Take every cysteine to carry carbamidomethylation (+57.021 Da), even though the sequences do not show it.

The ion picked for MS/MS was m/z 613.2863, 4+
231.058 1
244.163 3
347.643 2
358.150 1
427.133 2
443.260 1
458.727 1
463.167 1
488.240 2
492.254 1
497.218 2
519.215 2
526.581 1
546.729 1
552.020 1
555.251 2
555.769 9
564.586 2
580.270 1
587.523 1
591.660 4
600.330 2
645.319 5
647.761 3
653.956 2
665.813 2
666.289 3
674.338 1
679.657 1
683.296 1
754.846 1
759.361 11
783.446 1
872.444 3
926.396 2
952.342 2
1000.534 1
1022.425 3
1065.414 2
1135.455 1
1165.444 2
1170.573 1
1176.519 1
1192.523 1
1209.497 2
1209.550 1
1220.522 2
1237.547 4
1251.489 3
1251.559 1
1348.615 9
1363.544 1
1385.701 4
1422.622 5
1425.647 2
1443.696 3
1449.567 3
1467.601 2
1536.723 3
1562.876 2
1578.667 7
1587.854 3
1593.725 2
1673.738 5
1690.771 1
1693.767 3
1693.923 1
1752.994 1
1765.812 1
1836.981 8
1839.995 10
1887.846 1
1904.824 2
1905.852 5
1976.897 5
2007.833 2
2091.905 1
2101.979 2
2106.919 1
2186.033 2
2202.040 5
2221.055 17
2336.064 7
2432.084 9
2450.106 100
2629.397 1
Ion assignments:
  244.163 y2
  443.260 y4
  645.319 y6
  759.361 y7
  872.444 y8
  1000.534 y9
  600.330 y11^2
  1385.701 y13
  952.342 b9
  1065.414 b10
  1251.489 b12
  1578.667 b15
  2007.833 b19
  492.254 y9-NH3^2
  1673.738 b16-H2O
  2450.106 parent
Proposed peptides:
  DDPSQSANVLGEAQKLNDSQAPK + a potassium ion in place of a proton (+37.956 Da) (site open)	40%

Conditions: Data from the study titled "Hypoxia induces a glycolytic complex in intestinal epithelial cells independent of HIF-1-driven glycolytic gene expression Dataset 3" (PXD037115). Sample from Homo sapiens. Sample details: strain: Caco-2; material: cells. Proteins were digested with trypsin. Recorded on Q Exactive. These are deconvoluted peaks, so an ion of higher charge, the precursor included, can appear at its 1+ m/z.